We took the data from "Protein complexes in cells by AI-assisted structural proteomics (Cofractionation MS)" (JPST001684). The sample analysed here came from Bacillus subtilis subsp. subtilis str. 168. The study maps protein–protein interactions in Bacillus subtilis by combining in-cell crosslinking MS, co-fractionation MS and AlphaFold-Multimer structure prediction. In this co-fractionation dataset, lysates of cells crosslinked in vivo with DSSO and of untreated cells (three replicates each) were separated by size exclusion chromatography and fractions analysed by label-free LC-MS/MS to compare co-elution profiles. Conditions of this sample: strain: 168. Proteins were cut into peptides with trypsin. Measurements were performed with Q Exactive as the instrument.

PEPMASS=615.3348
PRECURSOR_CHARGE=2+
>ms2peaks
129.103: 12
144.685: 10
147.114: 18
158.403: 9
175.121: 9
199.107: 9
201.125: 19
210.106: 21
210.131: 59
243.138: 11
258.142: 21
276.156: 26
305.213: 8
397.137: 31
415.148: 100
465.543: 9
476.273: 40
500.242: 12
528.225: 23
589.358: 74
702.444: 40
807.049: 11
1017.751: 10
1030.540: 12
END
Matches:
  (pyro)-QTSDLLLSLEK: 99%
Modifications: cyclisation to pyroglutamate on the N-terminus
Elemental formula: C54H92N12O20
Error: -0.0 ppm
Explained intensity: 68%
Bond coverage: 6 of 10
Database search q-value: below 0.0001
Protein: Type II restriction enzyme BsuMI component YdiS (ydiS, O34885)
Species: Bacillus subtilis
Peak identities:
- 147.114: y1+ +K
- 276.156: y2+ +E
- 476.273: y4+ +SL
- 589.358: y5+ +L
- 702.444: y6+ +L
- 415.148: b4+
- 528.225: b5+ +L
- 129.103: y1-H2O+
- 258.142: y2-H2O+
- 397.137: b4-H2O+
- 201.125: int LS